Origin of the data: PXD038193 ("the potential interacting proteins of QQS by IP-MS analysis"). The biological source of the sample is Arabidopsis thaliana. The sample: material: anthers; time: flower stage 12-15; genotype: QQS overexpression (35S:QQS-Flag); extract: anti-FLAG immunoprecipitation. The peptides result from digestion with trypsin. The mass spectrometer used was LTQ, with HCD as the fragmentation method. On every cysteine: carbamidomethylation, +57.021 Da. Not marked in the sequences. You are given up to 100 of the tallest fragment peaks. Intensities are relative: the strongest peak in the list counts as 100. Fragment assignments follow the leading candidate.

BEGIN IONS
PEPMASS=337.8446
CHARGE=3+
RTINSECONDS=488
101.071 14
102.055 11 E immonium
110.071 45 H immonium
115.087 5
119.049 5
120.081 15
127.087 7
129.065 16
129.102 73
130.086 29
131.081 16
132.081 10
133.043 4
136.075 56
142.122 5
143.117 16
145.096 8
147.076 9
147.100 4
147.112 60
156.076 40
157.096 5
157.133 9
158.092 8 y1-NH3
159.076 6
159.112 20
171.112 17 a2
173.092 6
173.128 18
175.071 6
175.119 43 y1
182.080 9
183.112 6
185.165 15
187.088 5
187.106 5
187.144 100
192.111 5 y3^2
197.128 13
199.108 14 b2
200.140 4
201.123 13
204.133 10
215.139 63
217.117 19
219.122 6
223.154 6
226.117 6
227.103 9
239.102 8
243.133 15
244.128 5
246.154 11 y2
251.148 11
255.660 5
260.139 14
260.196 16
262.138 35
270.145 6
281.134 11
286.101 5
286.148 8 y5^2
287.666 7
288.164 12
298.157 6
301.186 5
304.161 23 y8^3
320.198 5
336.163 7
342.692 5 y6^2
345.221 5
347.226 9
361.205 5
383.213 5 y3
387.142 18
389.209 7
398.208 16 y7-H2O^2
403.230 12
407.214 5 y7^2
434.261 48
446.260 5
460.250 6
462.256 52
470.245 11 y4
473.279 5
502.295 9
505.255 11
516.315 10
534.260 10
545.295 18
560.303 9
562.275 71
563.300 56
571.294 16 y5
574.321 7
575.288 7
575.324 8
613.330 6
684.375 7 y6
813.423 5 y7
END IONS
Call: TPELTSHAR (90%)
Modified residues: none | Molecular formula: C42H70N14O15 | Calculated mass: 1010.5145 Da | Error: -2.5 ppm | Intensity explained: 16% | Backbone bonds with an ion: 8 of 8 | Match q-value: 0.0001 | Precursor neutral mass: 1010.512 Da | Order not shown by the fragments: none